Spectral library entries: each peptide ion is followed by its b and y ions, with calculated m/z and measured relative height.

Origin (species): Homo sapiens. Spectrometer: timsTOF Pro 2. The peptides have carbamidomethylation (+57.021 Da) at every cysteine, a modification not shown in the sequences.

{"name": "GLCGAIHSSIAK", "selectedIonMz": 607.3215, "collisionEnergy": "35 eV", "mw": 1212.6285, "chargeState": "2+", "mz": [218.150,331.143,388.165,459.202,505.298,572.286,642.357,709.345,755.441,826.478,883.409,883.500,996.493,1043.530,1067.530], "RelativeIntensity": [30,33,38,76,35,33,65,37,39,30,58,100,19,83,43], "ann": ["y2","b3","b4","b5","y5","b6","y6","b7","y7","y8","b9","y9","b10","y10","b11"]}

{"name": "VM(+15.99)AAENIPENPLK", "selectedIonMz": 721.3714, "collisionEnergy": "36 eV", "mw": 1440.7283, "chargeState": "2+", "mz": [247.111,318.148,357.250,389.185,518.228,600.335,632.271,697.388,745.355,810.472,924.515,1053.557,1085.493,1124.595,1195.632], "RelativeIntensity": [99,62,61,33,55,32,29,100,32,32,49,35,62,14,19], "ann": ["b2","b3","y3","b4","b5","y5","b6","y6","b7","y7","y8","y9","b10","y10","y11"]}

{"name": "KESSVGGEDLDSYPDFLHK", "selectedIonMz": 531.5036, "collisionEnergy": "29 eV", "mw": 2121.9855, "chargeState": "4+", "mz": [432.209,531.277,544.324,588.299,645.320,756.404,889.390,1121.526], "RelativeIntensity": [100,28,61,54,80,59,73,42], "ann": ["b4","b5","y4","b6","b7","y6","b9","y9"]}

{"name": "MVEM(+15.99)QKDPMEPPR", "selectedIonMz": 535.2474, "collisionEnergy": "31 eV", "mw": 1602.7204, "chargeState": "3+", "mz": [231.116,272.172,360.159,363.684,369.224,382.177,439.691,485.245,488.217,498.267,549.274,618.259,622.792,629.308,687.313,715.312,726.360,736.847,841.387,878.375,969.482,975.427,1097.541], "RelativeIntensity": [38,29,12,9,100,38,37,46,30,40,23,20,39,38,28,9,53,42,26,29,24,26,23], "ann": ["b2","y2","b3","y6^2","y3","b6^2","b7^2","y8^2","b8^2","y4","y9^2","b10^2","y10^2","y5","y11^2","b12^2","y6","y12^2","y7","b7","y8","b8","y9"]}

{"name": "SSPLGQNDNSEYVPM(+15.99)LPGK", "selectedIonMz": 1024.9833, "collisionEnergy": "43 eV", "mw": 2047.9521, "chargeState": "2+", "mz": [301.187,385.208,414.271,442.230,561.307,570.288,658.359,757.428,913.401,920.491,1049.534,1136.566], "RelativeIntensity": [50,39,19,44,41,29,100,29,27,43,26,28], "ann": ["y3","b4","y4","b5","y5","b6","y6","y7","b9","y8","y9","y10"]}

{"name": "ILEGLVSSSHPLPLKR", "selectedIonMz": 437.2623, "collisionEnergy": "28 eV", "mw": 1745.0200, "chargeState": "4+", "mz": [362.247,413.239,416.298,430.777,474.293,513.351,517.809,561.325,610.859,667.401,695.912,712.424,723.488,860.547,1121.643,1220.711], "RelativeIntensity": [27,63,53,46,33,33,32,100,31,29,65,18,40,16,16,17], "ann": ["y6^2","b4","y3","y7^2","y8^2","y4","y9^2","y10^2","y11^2","y12^2","y13^2","b7","y6","y7","y10","y11"]}